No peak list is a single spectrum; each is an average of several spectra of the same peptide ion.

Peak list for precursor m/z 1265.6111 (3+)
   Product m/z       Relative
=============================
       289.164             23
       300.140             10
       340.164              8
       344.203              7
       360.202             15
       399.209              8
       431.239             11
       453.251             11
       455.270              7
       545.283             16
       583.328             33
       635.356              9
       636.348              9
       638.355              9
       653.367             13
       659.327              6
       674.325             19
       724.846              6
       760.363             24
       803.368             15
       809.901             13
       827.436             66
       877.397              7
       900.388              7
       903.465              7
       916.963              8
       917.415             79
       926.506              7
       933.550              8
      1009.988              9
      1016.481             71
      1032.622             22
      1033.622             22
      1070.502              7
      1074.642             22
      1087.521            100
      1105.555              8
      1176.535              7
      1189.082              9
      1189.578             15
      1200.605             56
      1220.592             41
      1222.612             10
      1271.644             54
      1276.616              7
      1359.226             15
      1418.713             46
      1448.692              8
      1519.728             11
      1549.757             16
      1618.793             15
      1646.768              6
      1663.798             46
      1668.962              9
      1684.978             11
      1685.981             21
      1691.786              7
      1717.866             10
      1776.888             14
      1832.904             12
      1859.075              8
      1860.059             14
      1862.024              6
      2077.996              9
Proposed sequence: MLVSQDKTTTDPMAVVDWINMFALAVNEENAAGGR - 0.99
Modifications: none
Backbone bonds with an ion: 25 of 34
Matched peaks: 289.164 (y3), 300.140 (int. PMA), 344.203 (b3), 360.202 (y4), 399.209 (int. PMAV), 431.239 (b4), 545.283 (y6), 659.327 (b12(2+)), 674.325 (b6), 724.846 (b13(2+)), 760.363 (b14(2+)), 803.368 (y8), 809.901 (b15(2+)), 900.388 (y9-NH3), 903.465 (b8), 917.415 (y9), 1009.988 (b18(2+)), 1016.481 (y10), 1070.502 (y11-NH3), 1087.521 (y11), 1105.555 (b10), 1189.082 (b21(2+)), 1189.578 (b21(2+)+i), 1200.605 (y12), 1220.592 (b11), 1271.644 (y13), 1418.713 (y14), 1448.692 (b13), 1519.728 (b14), 1549.757 (y15), 1618.793 (b15), 1646.768 (y16-NH3), 1663.798 (y16), 1717.866 (b16), 1776.888 (y17), 1832.904 (b17), 2077.996 (y19)

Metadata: Organism(s): Escherichia coli. Frag. method: HCD.